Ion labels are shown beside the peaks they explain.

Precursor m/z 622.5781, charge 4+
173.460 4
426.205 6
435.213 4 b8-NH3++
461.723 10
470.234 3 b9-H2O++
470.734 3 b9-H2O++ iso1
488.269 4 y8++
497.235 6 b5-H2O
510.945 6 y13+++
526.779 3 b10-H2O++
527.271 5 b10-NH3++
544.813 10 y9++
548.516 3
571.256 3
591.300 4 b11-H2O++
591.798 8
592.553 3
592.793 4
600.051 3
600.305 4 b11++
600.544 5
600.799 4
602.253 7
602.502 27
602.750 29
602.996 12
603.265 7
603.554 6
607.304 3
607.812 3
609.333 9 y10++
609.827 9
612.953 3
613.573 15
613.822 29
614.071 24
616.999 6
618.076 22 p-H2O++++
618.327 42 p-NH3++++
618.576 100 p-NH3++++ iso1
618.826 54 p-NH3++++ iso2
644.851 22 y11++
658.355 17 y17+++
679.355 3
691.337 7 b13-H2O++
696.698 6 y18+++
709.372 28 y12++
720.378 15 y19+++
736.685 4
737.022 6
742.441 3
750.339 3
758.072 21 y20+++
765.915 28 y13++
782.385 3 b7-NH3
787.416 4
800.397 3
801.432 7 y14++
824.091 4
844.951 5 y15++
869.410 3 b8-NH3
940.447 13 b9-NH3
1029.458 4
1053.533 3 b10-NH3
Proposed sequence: QSIADRQSALEAELQTVQTSRR
Estimated confidence: 99%
Next best: n/a
Modified residues: none | Elemental formula: C101H175N35O38 | Theoretical neutral mass: 2486.2837 Da | Share of listed intensity explained: 63% | From protein: Utrophin (Utrn, E9Q6R7) | Position in protein: 2427-2448 | Species: Mus musculus | Precursor neutral mass: 2486.283 Da | Residues whose order the peaks leave open: Q1-S2, R6-Q7, Q15-R22

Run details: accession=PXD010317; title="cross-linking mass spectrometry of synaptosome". Sample organism: Mus musculus. Sample conditions: run type: fraction series; strain: C57BL/6; material: hippocampus; extract: synaptosome fraction; treatment: DSSO cross-linking; fraction: SCX fraction 18. Protease: trypsin. The instrument in this experiment was LTQ Orbitrap Elite; ions were fragmented by CID.